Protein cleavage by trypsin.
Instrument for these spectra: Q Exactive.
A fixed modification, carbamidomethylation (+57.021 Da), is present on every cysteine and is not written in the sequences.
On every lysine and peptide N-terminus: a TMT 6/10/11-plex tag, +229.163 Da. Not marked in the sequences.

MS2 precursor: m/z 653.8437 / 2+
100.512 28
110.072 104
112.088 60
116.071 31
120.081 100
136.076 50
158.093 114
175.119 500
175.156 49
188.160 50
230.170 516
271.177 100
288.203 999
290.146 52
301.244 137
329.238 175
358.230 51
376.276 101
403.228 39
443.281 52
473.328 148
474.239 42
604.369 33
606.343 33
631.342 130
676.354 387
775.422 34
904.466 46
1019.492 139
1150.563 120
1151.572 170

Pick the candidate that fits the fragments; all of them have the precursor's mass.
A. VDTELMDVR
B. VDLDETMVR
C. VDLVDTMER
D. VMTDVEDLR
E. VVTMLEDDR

Which one? D, VMTDVEDLR.

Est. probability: 99%
Assignments: 175.12 y1, 288.20 y2, 403.23 y3, 631.34 y5, 329.24 b1, 676.35 b4, 775.42 b5, 904.47 b6, 1019.49 b7, 158.09 y1-NH3, 271.18 y2-NH3, 301.24 a1, 112.09 imm. R-NH3, 230.17 intact tag